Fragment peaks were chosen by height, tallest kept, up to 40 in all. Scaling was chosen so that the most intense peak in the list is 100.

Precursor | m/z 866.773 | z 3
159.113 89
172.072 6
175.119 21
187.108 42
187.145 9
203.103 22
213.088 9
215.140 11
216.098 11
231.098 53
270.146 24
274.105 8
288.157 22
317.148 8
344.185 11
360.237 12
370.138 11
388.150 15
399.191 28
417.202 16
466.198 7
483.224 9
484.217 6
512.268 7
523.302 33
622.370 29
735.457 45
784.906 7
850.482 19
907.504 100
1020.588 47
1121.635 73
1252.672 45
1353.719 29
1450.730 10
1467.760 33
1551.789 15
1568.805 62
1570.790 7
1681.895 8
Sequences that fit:
#1 SVTELNGDTITNTMTLGDIVYK[Carbamidomethyl]R - 0.90
Chemical formula: C110H184N30O40S | Matched intensity: 96% | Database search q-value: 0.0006 | Protein: Fatty acid-binding protein, liver (Fabp1, P12710) | Protein's organism: Mus musculus | Precursor neutral mass: 2597.297 Da
Ions assigned:
159.113 89 a2
172.072 6 int NG
175.119 21 y1
187.108 42 b2
187.145 9 int TI-28
203.103 22 int TE-28
213.088 9 int TE-18
215.140 11 int TI
216.098 11 int TN
231.098 53 int TE
270.146 24 b3-18
274.105 8 int GDT
288.157 22 b3
317.148 8 int TNT
344.185 11 int TEL
360.237 12 y2
370.138 11 ?
388.150 15 int NGDT
399.191 28 b4-18
417.202 16 b4
466.198 7 ?
483.224 9 ?
484.217 6 ?
512.268 7 b5-18
523.302 33 y3
622.370 29 y4
735.457 45 y5
784.906 7 y13^2
850.482 19 y6
907.504 100 y7
1020.588 47 y8
1121.635 73 y9
1252.672 45 y10
1353.719 29 y11
1450.730 10 y12-17
1467.760 33 y12
1551.789 15 y13-17
1568.805 62 y13
1570.790 7 ?
1681.895 8 y14

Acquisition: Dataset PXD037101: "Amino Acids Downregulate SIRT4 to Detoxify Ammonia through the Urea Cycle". Source organism: Mus musculus. The study asks how amino acids regulate ammonia removal and shows that SIRT4 removes lysine carbamylation from ornithine transcarbamylase (OTC K307) to inactivate it. These two runs are carbamyl-lysine-enriched peptide analyses of mouse liver, used to screen for carbamylated proteins. Recorded for this sample: material: liver; extract: carbamyl-lysine peptide immunoenrichment. Digestion protease: trypsin. Fragmentation: HCD; instrument: Orbitrap Fusion Lumos.